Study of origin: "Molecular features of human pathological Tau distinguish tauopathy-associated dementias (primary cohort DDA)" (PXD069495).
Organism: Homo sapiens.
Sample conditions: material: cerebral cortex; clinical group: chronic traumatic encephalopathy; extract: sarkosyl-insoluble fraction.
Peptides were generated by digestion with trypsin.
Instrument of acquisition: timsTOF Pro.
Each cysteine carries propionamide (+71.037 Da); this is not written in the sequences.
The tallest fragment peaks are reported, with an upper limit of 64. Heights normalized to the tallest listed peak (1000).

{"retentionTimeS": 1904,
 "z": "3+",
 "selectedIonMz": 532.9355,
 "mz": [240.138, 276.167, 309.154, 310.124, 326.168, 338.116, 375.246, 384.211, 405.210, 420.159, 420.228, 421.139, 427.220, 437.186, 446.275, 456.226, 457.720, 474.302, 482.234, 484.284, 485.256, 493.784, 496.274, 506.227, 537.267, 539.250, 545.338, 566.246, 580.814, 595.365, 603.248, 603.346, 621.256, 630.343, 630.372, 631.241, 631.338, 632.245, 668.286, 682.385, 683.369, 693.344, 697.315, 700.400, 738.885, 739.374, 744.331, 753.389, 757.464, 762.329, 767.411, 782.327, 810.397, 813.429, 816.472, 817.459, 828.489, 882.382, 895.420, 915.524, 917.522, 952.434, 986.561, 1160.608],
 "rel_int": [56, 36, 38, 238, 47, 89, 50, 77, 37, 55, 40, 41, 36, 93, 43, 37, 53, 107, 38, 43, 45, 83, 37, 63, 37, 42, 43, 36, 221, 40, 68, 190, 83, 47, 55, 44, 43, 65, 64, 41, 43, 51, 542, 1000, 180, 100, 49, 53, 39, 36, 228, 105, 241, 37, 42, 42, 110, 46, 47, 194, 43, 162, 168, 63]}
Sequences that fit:
- CYVCASKPEVTVR, confident
Calculated mass: 1595.7800 Da | Explained intensity: 44% | Bond coverage: 8 of 12 | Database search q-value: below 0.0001
Fragment matches: a2 = 310.124, int(PEV) = 326.168, b2 = 338.116, int(PEVT) = 427.220, b3 = 437.186, y4 = 474.302, y9^2 = 493.784, y10^2 = 580.814, y5 = 603.346, y11^2 = 630.343, y6-18 = 682.385, y6-17 = 683.369, y6 = 700.400, y7 = 828.489, y8 = 915.524, y9 = 986.561, y10 = 1160.608